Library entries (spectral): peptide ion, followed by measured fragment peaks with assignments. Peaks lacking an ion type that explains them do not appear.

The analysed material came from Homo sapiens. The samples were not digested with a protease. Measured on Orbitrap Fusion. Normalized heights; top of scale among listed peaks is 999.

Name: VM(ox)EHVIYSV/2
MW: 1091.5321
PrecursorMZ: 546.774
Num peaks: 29
86.096 695 imm. L/I
110.071 235 imm. H
118.086 358 y1
136.076 900 imm. Y
187.108 51 y2-H2O
205.118 564 y2
223.108 99 internal YS-CO
247.111 57 b2
249.160 511 internal IY-CO
251.103 98 internal YS
267.109 68 internal EH
277.155 298 internal IY
366.177 66 internal EHV
368.182 138 y3
449.214 112 b4-CH4SO
485.217 187 a4
513.212 455 b4
537.767 206 prec-H2O++
538.259 146 prec-NH3++
584.286 296 a5
612.280 644 b5
661.364 71 b6-CH4SO
697.370 162 a6
725.364 851 b6
824.426 81 b7-CH4SO
860.431 60 a7
888.424 999 b7
957.447 335 b8-H2O
975.455 922 b8
Reliability: 0.99

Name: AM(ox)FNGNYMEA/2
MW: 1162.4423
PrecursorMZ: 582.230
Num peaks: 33
84.043 80 imm. E-H2O
90.055 110 y1
102.055 155 imm. E
104.053 318 imm. M
120.081 93 imm. F
136.076 327 imm. Y
155.081 64 b2-CH4SO
201.087 751 y2-H2O
219.080 150 b2
219.098 270 y2
233.096 61 internal ME-CO
261.091 180 internal ME
267.117 47 internal M(ox)F-CO
295.111 41 internal M(ox)F
350.139 112 y3
366.149 64 b3
424.155 75 internal YME
480.192 91 b4
513.203 110 y4
537.214 61 b5
573.718 75 prec-NH3++
634.230 166 b6-NH3
651.257 420 b6
750.320 114 b7-CH4SO
796.310 42 b7-H2O
797.295 452 b7-NH3
814.320 925 b7
881.361 93 b8-CH4SO
927.352 51 b8-H2O
928.336 485 b8-NH3
945.362 999 b8
1057.373 422 b9-NH3
1074.403 823 b9
Reliability: 0.99